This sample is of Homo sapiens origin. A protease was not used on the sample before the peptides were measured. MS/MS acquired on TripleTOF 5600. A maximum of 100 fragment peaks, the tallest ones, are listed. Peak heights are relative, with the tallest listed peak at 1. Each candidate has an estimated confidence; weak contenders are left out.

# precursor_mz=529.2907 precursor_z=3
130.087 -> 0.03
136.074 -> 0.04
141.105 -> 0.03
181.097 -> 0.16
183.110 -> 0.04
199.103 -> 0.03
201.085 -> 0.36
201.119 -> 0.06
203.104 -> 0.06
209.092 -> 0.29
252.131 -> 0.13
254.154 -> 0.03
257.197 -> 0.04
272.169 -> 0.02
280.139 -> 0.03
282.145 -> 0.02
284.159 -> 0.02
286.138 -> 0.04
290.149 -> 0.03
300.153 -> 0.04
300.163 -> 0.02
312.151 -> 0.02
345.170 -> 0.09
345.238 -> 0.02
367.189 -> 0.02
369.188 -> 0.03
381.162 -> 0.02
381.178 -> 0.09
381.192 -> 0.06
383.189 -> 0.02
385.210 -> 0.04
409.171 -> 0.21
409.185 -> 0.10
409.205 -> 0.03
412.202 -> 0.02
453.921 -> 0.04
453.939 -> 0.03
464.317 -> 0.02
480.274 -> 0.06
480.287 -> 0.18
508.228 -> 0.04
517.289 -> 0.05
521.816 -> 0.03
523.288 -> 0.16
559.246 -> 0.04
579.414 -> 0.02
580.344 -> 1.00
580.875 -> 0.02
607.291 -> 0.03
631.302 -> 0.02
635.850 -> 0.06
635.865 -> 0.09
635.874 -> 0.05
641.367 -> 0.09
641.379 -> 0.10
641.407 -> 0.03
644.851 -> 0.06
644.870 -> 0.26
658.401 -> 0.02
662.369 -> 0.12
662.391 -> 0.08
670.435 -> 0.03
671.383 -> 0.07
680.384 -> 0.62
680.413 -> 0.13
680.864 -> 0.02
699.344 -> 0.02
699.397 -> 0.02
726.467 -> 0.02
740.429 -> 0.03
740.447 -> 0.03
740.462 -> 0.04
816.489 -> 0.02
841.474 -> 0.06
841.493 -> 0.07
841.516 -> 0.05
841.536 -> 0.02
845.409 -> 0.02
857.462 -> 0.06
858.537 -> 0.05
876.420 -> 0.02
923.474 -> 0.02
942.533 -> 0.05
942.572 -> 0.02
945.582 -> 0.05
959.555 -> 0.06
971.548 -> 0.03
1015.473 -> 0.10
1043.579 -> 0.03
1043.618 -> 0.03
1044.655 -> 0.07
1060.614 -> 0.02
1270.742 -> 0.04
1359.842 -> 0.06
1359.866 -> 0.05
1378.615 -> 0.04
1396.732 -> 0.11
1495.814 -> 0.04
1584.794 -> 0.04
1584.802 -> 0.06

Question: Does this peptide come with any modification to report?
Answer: Modifications to report: none.

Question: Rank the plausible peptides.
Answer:
1. EPAEVTTTVLVRRD	very strong, 99%

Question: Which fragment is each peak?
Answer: {"y2+": 290.149, "y5+": 658.401, "y8+": 959.555, "y8++": 480.287, "y9+": 1060.614, "y10++": 580.344, "y11++": 644.870, "y12++": 680.384, "y12+++": 453.921, "y5-NH3+": 641.367, "y6-NH3+": 740.447, "y7-NH3+": 841.493, "y8-NH3+": 942.533, "y9-NH3+": 1043.579, "y11-H2O++": 635.865, "y12-H2O++": 671.383, "b2-H2O+": 209.092, "b4-H2O+": 409.171, "prec-H2O+++": 523.288, "int(AE)": 201.085, "int(TT)": 203.104, "int(AEV-H2O)": 282.145, "int(AEV)": 300.153}